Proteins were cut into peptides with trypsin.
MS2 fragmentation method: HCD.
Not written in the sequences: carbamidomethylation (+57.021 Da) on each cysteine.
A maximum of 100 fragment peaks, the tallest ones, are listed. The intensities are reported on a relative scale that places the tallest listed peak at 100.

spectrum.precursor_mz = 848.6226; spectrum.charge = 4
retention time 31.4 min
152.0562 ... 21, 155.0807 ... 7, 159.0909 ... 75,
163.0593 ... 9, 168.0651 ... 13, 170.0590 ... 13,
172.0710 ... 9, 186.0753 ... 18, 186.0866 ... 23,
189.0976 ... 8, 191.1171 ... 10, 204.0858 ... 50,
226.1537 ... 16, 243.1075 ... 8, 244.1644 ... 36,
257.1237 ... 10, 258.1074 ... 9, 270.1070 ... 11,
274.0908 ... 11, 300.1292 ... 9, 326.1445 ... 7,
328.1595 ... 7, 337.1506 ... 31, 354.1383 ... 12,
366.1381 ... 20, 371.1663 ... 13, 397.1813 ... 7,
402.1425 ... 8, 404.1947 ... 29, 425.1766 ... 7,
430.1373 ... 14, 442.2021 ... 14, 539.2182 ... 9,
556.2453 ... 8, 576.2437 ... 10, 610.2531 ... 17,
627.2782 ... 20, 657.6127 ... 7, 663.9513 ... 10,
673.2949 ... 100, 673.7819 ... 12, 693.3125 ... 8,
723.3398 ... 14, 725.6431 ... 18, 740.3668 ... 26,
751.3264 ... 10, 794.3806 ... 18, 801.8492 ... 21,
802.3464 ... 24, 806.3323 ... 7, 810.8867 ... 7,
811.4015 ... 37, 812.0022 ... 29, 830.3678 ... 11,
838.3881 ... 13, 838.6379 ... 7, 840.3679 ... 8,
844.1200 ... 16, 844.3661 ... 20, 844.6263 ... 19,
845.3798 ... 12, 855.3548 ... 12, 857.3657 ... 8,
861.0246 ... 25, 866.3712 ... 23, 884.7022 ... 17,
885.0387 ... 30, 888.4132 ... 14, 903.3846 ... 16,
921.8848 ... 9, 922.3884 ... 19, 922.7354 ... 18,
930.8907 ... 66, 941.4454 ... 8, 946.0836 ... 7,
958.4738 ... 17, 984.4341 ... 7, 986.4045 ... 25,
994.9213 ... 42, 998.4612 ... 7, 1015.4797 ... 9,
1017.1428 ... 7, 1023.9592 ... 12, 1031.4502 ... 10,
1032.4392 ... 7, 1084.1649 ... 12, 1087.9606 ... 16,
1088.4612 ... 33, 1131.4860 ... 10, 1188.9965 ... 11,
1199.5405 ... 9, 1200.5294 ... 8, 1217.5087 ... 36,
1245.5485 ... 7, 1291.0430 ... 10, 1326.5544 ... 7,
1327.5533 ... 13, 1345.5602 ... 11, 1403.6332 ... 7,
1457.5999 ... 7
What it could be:
1. GGGQAANALAFGN[Deamidated]SWQEETRPGCGATEPGDCPK | fairly confident
Formula: C140H211N43O52S2 | Monoisotopic mass: 3390.4630 Da | Error: -0.5 ppm | Share of listed intensity explained: 74% | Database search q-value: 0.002 | Observed mass: 3390.461 Da | Residues the ladder does not order: P21-C23, G24-A25, T26-E27, G29-D30, P32-K33
Annotation:
155.0807: PG internal
159.0909: immonium W
172.0710: b3
186.0866: GQ internal
226.1537: y2-H2O
243.1075: GGQ internal
244.1644: y2
257.1237: GQA internal
258.1074: QE internal
270.1070: PGD internal
300.1292: b4
328.1595: GQAA internal
337.1506: y6²⁺
354.1383: b5-NH3
371.1663: b5
404.1947: y3
425.1766: b6-NH3
430.1373: PGDC internal
442.2021: b6
539.2182: b7-NH3
556.2453: b7
576.2437: y5
610.2531: b8-NH3
627.2782: b8
673.2949: y6
723.3398: b9-NH3
725.6431: y19³⁺
740.3668: b9
751.3264: y14²⁺
794.3806: b10-NH3
801.8492: y15²⁺
802.3464: y15²⁺ iso1
811.4015: b10
812.0022: y22³⁺
844.1200: p-H2O⁴⁺
844.3661: p-NH3⁴⁺
857.3657: y16-H2O²⁺
861.0246: y23³⁺
866.3712: y16²⁺
884.7022: y24³⁺
885.0387: y24³⁺ iso1
903.3846: y8
921.8848: y17-H2O²⁺
922.3884: y17-H2O²⁺ iso1
930.8907: y17²⁺
941.4454: b11-NH3
946.0836: y26³⁺
958.4738: b11
986.4045: y18-NH3²⁺
994.9213: y18²⁺
998.4612: b12-NH3
1023.9592: b20²⁺
1031.4502: y10
1087.9606: y19²⁺
1088.4612: y19²⁺ iso1
1131.4860: y20²⁺
1188.9965: y21²⁺
1199.5405: b14-H2O
1200.5294: b14-NH3
1217.5087: y22²⁺
1291.0430: y23²⁺
1326.5544: y24²⁺
1403.6332: b15